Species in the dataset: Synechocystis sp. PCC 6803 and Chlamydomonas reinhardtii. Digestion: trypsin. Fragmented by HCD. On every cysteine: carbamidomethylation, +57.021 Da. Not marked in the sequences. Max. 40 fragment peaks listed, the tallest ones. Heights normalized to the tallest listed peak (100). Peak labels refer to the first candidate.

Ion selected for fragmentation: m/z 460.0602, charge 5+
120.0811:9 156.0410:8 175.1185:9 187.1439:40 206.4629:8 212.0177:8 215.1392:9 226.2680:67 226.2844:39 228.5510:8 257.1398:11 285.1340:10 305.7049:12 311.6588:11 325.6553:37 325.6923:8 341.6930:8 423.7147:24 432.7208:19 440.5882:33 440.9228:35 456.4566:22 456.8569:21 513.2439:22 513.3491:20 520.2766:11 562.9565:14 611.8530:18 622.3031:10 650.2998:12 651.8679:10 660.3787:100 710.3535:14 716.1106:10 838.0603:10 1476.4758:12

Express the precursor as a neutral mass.
A neutral mass of 2295.265 Da follows from (m/z − 1.00728) × 5.

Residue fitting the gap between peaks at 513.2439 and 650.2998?
The separation is 137.0559, consistent with histidine (H) at residue mass 137.0589.

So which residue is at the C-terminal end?
R (arginine).

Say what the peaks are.
175.1185 [y1+ +R] | 513.3491 [y4+ +PLK] | 305.7049 [y5++ +P] | 611.8530 [y11++] | 660.3787 [y12++ +P] | 440.5882 [y12+++] | 285.1340 [b2+ +HF] | 513.2439 [b4+ +ID] | 650.2998 [b5+ +H] | 325.6553 [b5++] | 432.7208 [b7++ +LT] | 520.2766 [b14+++] | 562.9565 [b15+++ +Q] | 651.8679 [y12-NH3++] | 423.7147 [b7-H2O++] | 257.1398 [a2+] | 456.4566 [precursor-H2O^5] | 187.1439 [int. LT-CO] | 215.1392 [int. LT] | 120.0811 [immonium F] | 440.9228 [y12+++ M+1]

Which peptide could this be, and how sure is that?
HFIDHLTIPSSRPGQPPLKR
Estimated confidence: high, 99%

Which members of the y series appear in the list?
y1, y4, y5, y11 and y12.

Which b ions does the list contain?
b2, b4, b5, b7, b14 and b15.